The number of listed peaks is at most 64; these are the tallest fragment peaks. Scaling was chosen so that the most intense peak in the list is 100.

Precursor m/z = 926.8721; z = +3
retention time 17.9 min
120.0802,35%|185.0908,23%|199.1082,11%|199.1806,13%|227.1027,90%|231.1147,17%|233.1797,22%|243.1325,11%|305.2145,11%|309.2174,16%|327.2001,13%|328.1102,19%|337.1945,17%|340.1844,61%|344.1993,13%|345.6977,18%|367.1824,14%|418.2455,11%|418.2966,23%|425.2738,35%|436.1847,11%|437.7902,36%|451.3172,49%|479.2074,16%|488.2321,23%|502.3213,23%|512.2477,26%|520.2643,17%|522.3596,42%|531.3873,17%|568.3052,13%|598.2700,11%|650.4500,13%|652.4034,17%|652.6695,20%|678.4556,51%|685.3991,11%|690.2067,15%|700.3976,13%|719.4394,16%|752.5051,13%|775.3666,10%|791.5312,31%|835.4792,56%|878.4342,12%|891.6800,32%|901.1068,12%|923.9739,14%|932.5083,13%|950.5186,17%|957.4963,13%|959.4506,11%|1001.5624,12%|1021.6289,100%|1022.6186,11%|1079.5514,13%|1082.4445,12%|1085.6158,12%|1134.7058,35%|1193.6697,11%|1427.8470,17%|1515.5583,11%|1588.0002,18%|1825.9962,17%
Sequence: (tmtpro)-LLFITEIPELILEDPSEAK(tmtpro)
Match probability: 99%
Alternatives: n/a
Formula: C117[13C]14H214N22[15N]4O38
Calculated monoisotopic mass: 2777.5963 Da
Bonds covered: 11 of 18
Source protein: Nonsense-mediated mRNA decay factor SMG7 (SMG7, Q92540)
Location: 483-501
Species: Homo sapiens
Fragment assignments: 1021.6289 b6; 340.1844 int EIP; 835.4792 y5; 678.4556 b3; 451.3172 y1; 522.3596 y2; 1134.7058 b7; 120.0802 imm F; 791.5312 b4; 418.2966 b1; 531.3873 b2; 950.5186 y6; 650.4500 a3; 932.5083 y6-H2O; 1079.5514 y7; 305.2145 whole tag; 418.2455 y5++

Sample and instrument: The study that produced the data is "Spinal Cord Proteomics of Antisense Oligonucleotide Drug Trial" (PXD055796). Sampled organism(s): Homo sapiens. The sample: run type: fraction series; material: spinal cord tissue; extract: high-pH reversed-phase peptide fraction; fraction: 06. Protease: trypsin. The peptide ions were fragmented by HCD; the mass spectrometer was Orbitrap Astral.